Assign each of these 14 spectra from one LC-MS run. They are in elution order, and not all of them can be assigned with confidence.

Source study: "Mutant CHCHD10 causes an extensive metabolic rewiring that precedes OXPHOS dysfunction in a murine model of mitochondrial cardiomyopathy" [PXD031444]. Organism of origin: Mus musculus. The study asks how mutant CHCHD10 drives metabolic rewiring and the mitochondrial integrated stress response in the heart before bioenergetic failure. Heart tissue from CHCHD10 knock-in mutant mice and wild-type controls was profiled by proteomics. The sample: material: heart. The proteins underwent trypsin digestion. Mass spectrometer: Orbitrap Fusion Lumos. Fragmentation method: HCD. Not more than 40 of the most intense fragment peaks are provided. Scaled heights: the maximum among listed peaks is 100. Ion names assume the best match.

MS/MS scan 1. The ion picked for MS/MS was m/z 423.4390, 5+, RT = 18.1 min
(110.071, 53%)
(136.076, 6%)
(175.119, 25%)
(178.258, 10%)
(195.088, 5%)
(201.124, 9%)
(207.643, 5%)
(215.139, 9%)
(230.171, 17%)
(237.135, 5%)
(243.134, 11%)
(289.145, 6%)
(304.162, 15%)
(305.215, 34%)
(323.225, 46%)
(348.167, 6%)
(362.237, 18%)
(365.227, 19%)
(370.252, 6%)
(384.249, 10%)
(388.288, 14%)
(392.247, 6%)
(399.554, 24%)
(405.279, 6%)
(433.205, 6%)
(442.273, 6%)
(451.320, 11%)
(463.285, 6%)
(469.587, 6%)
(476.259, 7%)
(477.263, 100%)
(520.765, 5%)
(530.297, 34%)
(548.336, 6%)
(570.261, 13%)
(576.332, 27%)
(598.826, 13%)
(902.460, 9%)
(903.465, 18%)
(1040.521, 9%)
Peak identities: 477.263 (b2+); 110.071 (imm(H)); 530.297 (y6++); 305.215 (intact tag); 576.332 (b3+); 175.119 (y1+); 399.554 (y7+++); 362.237 (b1+); 304.162 (y2+); 598.826 (y7++); 570.261 (y4+); 243.134 (int(IE)); 215.139 (int(IE-CO)); 548.336 (a3+); 433.205 (y3+); 237.135 (int(VH)); 195.088 (int(HG))
Possible identities: {"[TMTpro]-GDVIEVHGK[TMTpro]HEER": "99%"}

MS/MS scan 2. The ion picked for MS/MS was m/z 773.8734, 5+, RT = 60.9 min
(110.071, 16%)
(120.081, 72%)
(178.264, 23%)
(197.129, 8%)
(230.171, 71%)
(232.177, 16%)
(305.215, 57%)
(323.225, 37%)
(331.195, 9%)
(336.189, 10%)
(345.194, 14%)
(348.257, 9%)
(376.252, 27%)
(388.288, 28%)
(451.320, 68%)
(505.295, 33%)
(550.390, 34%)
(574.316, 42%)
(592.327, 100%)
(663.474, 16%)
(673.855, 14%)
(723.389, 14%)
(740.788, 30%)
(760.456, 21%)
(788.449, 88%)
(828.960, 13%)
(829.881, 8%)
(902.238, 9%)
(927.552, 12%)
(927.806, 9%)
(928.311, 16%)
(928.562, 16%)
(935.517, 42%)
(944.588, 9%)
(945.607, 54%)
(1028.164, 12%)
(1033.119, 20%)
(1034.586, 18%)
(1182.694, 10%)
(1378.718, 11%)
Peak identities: 592.327 (b3+); 788.449 (b5+); 120.081 (imm(F)); 305.215 (intact tag); 574.316 (b3-H2O+); 935.517 (b6+); 505.295 (b2+); 376.252 (b1+); 760.456 (a5+); 1034.586 (b7+); 1378.718 (b10+); 348.257 (a1+)
Possible identities: {"[TMTpro]-AESPVFVQTDK[TMTpro]PIYK[TMTpro]PGQIVK[TMTpro]FR isolated at M+1": "85%", "something else": "15%"}

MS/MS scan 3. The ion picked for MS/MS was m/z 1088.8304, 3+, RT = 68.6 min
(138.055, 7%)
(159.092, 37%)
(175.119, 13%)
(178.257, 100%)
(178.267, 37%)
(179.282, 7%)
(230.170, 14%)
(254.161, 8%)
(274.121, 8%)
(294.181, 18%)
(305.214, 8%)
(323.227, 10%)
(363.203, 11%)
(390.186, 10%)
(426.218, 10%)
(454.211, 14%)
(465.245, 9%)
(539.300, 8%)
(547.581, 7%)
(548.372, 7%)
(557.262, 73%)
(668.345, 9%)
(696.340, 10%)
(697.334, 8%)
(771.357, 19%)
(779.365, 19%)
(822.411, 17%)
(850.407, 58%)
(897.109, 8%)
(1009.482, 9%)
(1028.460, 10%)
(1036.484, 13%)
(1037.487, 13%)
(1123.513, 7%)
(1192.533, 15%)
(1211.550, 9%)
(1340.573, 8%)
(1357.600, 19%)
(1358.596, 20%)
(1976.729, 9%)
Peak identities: 557.262 (y4+); 850.407 (b5+); 159.092 (imm(W)); 1358.596 (y11+ isotope); 779.365 (b4+); 771.357 (y6+); 1357.600 (y11+); 294.181 (int(PPV)); 822.411 (a5+); 1192.533 (b8-H2O+); 454.211 (int(PPVC[Carbamidomethyl])); 1037.487 (b6+ isotope); 175.119 (y1+); 1036.484 (b6+); 696.340 (int(PPVC[Carbamidomethyl]LE)); 465.245 (b1+); 1340.573 (y11-NH3+); 305.214 (intact tag); 274.121 (int(WS)); 1123.513 (b7+)
Possible identities: {"[TMTpro]-C[Carbamidomethyl]EQGAWSSPPVC[Carbamidomethyl]LEPC[Carbamidomethyl]TIDVDHMNR isolated at M+2": "90%"}

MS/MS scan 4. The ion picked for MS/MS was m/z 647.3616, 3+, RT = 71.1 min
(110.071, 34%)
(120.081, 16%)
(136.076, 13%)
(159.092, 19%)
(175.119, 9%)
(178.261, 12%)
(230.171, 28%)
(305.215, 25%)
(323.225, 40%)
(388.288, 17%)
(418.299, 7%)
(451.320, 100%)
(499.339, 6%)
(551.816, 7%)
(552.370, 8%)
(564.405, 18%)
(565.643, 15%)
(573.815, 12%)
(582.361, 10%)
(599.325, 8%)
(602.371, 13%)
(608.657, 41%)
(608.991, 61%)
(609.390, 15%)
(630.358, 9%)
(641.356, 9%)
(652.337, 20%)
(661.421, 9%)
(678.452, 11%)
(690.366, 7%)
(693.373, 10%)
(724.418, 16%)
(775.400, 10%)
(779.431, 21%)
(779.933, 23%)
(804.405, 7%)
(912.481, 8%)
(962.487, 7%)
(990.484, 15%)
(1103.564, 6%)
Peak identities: 451.320 (y1+); 110.071 (imm(H)); 305.215 (intact tag); 159.092 (imm(W)); 120.081 (imm(F)); 724.418 (y4+); 990.484 (b8+); 609.390 (y3+); 136.076 (imm(Y)); 641.356 (prec-H2O+++); 912.481 (y13-NH3++); 552.370 (y2+); 962.487 (a8+); 804.405 (b7+); 1103.564 (b9+)
Possible identities: {"VFVHYTGWLLDGTK[TMTpro]": "99%"}

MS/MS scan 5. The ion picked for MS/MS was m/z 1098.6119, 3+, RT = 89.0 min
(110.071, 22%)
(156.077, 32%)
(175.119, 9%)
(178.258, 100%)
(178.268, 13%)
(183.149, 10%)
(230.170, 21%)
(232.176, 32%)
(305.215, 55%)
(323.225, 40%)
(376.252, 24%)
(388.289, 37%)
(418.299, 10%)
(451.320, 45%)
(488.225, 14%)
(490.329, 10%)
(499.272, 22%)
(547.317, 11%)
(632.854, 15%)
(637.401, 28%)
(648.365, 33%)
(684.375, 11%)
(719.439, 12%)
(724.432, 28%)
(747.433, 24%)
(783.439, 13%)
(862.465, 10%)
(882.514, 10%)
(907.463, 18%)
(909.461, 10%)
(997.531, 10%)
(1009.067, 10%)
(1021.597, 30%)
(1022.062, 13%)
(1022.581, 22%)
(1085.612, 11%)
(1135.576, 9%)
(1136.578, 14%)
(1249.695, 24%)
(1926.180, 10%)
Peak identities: 305.215 (intact tag); 451.320 (y1+); 648.365 (b4+); 1021.597 (y6+); 724.432 (y3+); 637.401 (y2+); 376.252 (b1+); 747.433 (b5+); 1249.695 (y8+); 907.463 (b6+); 1136.578 (b8+ isotope); 1022.062 (b14++); 719.439 (a5+); 1135.576 (b8+)
Possible identities: {"[TMTpro]-AGTNVC[Carbamidomethyl]LDATVFGK[TMTpro]PMPTVSWK[TMTpro] isolated at M+2": "90%"}

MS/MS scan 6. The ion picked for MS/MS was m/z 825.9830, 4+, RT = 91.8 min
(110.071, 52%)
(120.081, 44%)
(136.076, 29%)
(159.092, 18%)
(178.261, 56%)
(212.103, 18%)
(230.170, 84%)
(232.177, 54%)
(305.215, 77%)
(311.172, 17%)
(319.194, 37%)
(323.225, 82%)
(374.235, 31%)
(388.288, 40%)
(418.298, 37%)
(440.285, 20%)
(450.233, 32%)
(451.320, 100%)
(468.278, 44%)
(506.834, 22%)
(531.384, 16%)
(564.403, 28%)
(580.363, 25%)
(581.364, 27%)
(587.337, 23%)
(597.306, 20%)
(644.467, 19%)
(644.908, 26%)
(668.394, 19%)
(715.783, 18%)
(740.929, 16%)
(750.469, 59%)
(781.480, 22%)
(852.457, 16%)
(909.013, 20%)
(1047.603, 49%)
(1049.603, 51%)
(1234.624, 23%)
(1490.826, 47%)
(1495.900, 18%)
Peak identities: 451.320 (y1+); 305.215 (intact tag); 468.278 (b1+); 136.076 (imm(Y)); 581.364 (b2+); 580.363 (y2+); 506.834 (y3++); 781.480 (b4+); 909.013 (b10++); 440.285 (a1+); 668.394 (b3+); 715.783 (y10+++); 852.457 (b9++)
Possible identities: {"[TMTpro]-YLSLMEDK[TMTpro]N[Deamidated]LLLMDK[TMTpro]EK[TMTpro]": "80%", "[TMTpro]-YLSLMEDK[TMTpro]NLLLMDK[TMTpro]EK[TMTpro] isolated at M+1": "10%"}

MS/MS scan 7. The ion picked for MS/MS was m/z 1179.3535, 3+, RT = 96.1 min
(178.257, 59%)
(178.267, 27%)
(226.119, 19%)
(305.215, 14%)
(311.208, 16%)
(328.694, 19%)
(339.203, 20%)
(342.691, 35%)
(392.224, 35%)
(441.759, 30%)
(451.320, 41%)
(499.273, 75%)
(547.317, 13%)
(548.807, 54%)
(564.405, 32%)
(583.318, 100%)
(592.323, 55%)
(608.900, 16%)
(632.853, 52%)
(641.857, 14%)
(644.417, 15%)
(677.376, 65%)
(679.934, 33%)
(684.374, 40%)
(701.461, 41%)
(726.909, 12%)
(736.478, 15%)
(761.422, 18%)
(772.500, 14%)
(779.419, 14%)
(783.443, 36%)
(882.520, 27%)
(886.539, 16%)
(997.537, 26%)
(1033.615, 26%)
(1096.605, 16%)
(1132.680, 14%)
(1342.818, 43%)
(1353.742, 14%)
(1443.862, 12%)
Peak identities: 583.318 (b8-H2O++); 499.273 (b6++); 677.376 (b10++); 592.323 (b8++); 548.807 (b7++); 632.853 (b9-H2O++); 1342.818 (y9+); 701.461 (y3+); 451.320 (y1+); 684.374 (b3+); 783.443 (b4+); 392.224 (b4++); 342.691 (b3++); 564.405 (y2+); 441.759 (b5++); 882.520 (b5+); 997.537 (b6+); 1033.615 (y6+); 339.203 (int(PAGL)); 226.119 (int(PAG)); 761.422 (b12-H2O++); 886.539 (y5+); 1096.605 (b7+); 641.857 (b9++); 1132.680 (y7+); 772.500 (y4+); 1353.742 (b10+); 305.215 (intact tag); 547.317 (b2+); 726.909 (b11++); 1443.862 (y10+)
Possible identities: {"[TMTpro]-QNHVVDVSVAVSTPAGLITPIVFNAHIK[TMTpro] isolated at M+1": "99%"}

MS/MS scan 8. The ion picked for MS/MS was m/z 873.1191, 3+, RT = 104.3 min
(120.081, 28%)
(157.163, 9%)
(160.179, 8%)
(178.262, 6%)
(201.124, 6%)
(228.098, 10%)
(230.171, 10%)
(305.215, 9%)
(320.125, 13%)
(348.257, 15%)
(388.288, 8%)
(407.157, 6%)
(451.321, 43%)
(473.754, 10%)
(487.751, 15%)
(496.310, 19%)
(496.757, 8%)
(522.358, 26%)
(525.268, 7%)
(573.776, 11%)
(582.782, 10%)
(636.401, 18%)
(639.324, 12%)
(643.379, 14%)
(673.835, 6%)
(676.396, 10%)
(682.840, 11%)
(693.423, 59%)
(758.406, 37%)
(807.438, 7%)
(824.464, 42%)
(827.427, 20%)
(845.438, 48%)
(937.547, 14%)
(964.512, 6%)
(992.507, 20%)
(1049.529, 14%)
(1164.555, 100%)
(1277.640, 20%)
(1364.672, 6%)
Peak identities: 693.423 (y4+); 451.321 (y1+); 824.464 (y5+); 120.081 (imm(F)); 522.358 (y2+); 636.401 (y3+); 937.547 (y6+); 320.125 (int(FGD)); 676.396 (y4-NH3+); 305.215 (intact tag); 807.438 (y5-NH3+); 407.157 (int(DSFG))
Possible identities: {"[TMTpro]-YFDSFGDLP[Oxidation]SASAIMGNAK[TMTpro] isolated at M+2": "85%", "something else": "15%"}

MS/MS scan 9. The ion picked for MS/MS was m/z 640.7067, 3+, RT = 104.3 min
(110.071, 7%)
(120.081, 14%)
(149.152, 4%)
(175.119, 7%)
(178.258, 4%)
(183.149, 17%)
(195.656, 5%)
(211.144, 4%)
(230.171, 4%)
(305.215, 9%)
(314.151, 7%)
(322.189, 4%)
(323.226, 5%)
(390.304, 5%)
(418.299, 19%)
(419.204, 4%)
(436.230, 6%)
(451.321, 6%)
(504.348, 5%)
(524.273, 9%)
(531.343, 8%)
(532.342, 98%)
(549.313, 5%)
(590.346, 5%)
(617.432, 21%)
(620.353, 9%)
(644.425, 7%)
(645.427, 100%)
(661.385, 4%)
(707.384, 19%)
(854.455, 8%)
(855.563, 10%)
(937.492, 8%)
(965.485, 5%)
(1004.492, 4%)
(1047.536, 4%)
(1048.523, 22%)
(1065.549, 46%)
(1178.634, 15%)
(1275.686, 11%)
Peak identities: 645.427 (b3+); 532.342 (b2+); 1065.549 (y9+); 1048.523 (y9-NH3+); 617.432 (a3+); 418.299 (b1+); 707.384 (y6+); 183.149 (int(LP-CO)); 1178.634 (y10+); 120.081 (imm(F)); 1275.686 (y11+); 855.563 (b5+); 524.273 (y9-H2O++); 305.215 (intact tag); 620.353 (y5+); 937.492 (y8+); 854.455 (y7+); 175.119 (y1+); 436.230 (y3+); 549.313 (y4+); 390.304 (a1+); 504.348 (a2+); 211.144 (int(LP)); 1047.536 (y9-H2O+); 419.204 (y3-NH3+); 322.189 (y2+)
Possible identities: {"[TMTpro]-INLPIQT[Dehydrated]FSALNFR": "90%"}

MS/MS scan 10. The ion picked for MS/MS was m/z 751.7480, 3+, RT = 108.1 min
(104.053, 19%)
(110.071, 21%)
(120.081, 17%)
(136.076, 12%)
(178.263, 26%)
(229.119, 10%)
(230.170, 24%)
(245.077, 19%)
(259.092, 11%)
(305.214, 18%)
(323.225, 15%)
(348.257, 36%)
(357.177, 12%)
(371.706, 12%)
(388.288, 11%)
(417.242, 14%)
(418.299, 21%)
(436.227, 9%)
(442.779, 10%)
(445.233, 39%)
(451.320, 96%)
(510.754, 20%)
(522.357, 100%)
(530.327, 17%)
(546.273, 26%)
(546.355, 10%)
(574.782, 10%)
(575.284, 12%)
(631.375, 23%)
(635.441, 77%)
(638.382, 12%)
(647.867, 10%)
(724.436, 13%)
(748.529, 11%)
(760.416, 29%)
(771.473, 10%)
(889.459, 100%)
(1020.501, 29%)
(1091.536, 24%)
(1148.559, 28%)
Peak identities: 522.357 (y2+); 451.320 (y1+); 635.441 (y3+); 1020.501 (b6+); 1148.559 (b8+); 1091.536 (b7+); 104.053 (imm(M)); 305.214 (intact tag); 357.177 (int(AGLD)); 748.529 (y4+)
Possible identities: {"[TMTpro]-NLTEE[Dehydrated]M[Oxidation]AGLDEIIAK[TMTpro]": "30%", "[TMTpro]-NLTE[Dehydrated]EM[Oxidation]AGLDEIIAK[TMTpro]": "30%", "[TMTpro]-NLT[Dehydrated]EEM[Oxidation]AGLDEIIAK[TMTpro]": "25%"}

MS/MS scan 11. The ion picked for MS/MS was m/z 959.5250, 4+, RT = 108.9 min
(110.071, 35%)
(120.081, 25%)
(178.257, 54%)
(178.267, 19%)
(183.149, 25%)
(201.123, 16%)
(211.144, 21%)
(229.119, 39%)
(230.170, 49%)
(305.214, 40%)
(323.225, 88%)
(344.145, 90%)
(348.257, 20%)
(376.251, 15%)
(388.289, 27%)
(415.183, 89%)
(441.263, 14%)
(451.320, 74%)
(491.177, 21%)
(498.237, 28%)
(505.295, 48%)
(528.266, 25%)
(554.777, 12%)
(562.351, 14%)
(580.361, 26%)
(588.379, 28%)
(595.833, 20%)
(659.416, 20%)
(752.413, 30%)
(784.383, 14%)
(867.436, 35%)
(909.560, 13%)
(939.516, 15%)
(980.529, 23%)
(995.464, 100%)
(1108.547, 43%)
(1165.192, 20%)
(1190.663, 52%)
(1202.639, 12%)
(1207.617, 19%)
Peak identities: 995.464 (b6+); 344.145 (int(DDI)); 451.320 (y1+); 1190.663 (y8+); 505.295 (b2+); 1108.547 (b7+); 305.214 (intact tag); 867.436 (y5+); 752.413 (y4+); 580.361 (y2+); 120.081 (imm(F)); 980.529 (y6+); 491.177 (int(PYDD)); 595.833 (y8++); 348.257 (a1+); 1207.617 (b8+); 376.251 (b1+); 562.351 (y2-H2O+)
Possible identities: {"[TMTpro]-AEPYDDIVGETVEK[TMTpro]TEFIPLLDGDEK[TMTpro]": "90%"}

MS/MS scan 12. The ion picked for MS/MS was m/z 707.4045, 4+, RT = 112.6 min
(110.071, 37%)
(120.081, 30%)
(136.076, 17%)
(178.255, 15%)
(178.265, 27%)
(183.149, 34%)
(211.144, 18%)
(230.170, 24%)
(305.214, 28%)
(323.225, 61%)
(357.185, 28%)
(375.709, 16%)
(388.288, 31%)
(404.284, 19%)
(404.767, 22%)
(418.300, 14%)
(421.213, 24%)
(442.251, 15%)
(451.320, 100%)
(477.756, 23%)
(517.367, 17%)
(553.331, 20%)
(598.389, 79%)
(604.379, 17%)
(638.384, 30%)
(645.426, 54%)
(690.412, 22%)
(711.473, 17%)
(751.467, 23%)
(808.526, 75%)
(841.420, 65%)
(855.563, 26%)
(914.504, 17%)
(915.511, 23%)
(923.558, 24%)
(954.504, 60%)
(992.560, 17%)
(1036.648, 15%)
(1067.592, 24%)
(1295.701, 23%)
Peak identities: 451.320 (y1+); 645.426 (b4+); 305.214 (intact tag); 855.563 (b6+); 404.284 (b1+); 136.076 (imm(Y))
Possible identities: {"[TMTpro]-VAGLPLISSTYGMVSAAYTSTK[TMTpro] isolated at M+1": "60%", "something else": "40%"}

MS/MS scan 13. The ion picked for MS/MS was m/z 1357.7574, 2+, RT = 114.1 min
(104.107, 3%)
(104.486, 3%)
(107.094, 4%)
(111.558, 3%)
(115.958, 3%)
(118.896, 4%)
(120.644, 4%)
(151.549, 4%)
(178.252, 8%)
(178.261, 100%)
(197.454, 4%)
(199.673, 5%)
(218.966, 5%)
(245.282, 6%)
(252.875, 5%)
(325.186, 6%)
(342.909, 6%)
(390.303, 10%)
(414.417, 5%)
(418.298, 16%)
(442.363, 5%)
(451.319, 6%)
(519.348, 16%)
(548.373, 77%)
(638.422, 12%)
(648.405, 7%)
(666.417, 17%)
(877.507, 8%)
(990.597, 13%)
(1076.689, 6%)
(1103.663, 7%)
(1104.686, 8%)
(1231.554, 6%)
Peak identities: 548.373 (y2+); 666.417 (b3+); 418.298 (b1+); 519.348 (b2+); 990.597 (b7+); 638.422 (a3+); 390.303 (a1+); 877.507 (b6+); 648.405 (b3-H2O+); 1103.663 (b8+); 451.319 (y1+); 325.186 (int(PGGL))
Possible identities: {"[TMTpro]-LTFPGGLLIGC[Carbamidomethyl]SPGFMNVPK[TMTpro] isolated at M+1": "85%", "something else": "15%"}

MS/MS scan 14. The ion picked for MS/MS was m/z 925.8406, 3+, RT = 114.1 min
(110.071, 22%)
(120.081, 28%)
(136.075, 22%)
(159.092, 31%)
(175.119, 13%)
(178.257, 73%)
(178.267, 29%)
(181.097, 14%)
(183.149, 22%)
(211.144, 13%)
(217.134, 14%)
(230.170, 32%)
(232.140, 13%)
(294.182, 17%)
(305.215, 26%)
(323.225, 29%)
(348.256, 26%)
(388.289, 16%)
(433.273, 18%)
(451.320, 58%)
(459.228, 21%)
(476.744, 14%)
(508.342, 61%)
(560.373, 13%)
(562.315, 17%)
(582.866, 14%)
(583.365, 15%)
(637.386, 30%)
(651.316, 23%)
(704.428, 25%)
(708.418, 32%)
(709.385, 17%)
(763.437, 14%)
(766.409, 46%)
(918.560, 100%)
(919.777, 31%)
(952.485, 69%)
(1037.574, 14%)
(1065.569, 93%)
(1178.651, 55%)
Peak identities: 918.560 (y6+); 1065.569 (b6+); 952.485 (b5+); 508.342 (y2+); 451.320 (y1+); 1178.651 (b7+); 766.409 (b4+); 708.418 (y4+); 159.092 (imm(W)); 637.386 (y3+); 120.081 (imm(F)); 305.215 (intact tag); 136.075 (imm(Y)); 183.149 (int(IP-CO)); 459.228 (int(PTLM[Oxidation])); 433.273 (b1+); 562.315 (b2+); 709.385 (b3+); 1037.574 (a6+); 211.144 (int(IP))
Possible identities: {"[TMTpro]-QEFGWIIPTLM[Oxidation]GYPLAEGK[TMTpro] isolated at M+1": "90%", "[TMTpro]-QEFGWIIP[Oxidation]TLMGYPLAEGK[TMTpro] isolated at M+1": "5%"}